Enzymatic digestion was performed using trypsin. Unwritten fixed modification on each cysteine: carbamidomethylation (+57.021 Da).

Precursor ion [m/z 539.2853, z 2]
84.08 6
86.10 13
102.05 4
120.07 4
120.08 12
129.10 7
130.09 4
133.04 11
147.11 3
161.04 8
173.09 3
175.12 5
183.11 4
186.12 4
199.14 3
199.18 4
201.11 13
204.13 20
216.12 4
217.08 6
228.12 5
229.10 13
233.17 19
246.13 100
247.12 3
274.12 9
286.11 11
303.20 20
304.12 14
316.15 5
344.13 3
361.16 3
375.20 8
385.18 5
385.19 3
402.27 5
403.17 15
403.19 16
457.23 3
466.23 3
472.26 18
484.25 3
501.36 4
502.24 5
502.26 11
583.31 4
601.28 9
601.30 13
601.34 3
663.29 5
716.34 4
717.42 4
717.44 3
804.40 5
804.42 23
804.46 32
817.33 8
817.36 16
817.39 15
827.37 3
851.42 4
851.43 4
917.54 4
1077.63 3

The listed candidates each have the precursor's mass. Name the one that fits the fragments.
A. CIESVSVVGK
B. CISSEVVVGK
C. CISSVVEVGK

Which one? B, CISSEVVVGK.

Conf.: high
Fragment ions: a2 at 246.13, y8 at 804.46, y3 at 303.20, y2 at 204.13, internal-SSEV at 403.19, internal-SSE at 304.12, immonium L/I at 86.10, internal-SSE-H2O at 286.11, a1 at 133.04, b2 at 274.12, y1-H2O at 129.10, immonium K-NH3 at 84.08, y4 at 402.27, internal-SEV at 316.15, immonium E at 102.05, y1-NH3 at 130.09, y7 at 717.42, y5 at 501.36, y9 at 917.54, b3 at 361.16, y1 at 147.11